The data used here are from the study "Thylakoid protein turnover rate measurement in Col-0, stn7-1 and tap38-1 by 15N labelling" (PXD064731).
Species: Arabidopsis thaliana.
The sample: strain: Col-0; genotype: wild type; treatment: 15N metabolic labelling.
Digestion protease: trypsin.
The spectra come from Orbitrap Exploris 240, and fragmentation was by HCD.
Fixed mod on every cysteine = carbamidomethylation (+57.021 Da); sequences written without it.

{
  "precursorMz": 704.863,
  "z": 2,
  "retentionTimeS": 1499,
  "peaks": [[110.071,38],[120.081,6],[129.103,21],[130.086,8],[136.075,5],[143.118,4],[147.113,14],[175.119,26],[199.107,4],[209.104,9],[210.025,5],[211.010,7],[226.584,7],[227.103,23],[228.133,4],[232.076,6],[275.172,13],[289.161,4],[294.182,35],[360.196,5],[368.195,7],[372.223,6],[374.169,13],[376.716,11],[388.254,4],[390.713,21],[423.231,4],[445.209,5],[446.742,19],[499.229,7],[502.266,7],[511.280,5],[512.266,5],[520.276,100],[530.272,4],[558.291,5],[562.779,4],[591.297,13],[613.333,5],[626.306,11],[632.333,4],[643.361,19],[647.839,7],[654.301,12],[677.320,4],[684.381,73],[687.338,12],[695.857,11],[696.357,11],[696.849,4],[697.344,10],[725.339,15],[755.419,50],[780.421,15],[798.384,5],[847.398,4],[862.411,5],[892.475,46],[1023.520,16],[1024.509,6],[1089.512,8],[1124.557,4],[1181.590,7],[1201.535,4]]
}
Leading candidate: GGIGTMHAPNLANR - 0.99
Modified residues: none; Chemical formula: C58H97N21O18S; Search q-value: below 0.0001; Neutral mass: 1407.711 Da
Peak assignments: y1 175.119; y2 289.161; y3 360.196; y6 684.381; y7 755.419; y8 892.475; y8++ 446.742; y9 1023.520; y9++ 512.266; y10 1124.557; y10++ 562.779; y11 1181.590; y11++ 591.297; y12++ 647.839; b3 228.133; b7 654.301; b8 725.339; b5-H2O 368.195; b6-H2O 499.229; a7 626.306; a8 697.344; prec-H2O++ 695.857; prec-NH3++ 696.357; internal HA 209.104; imm(H) 110.071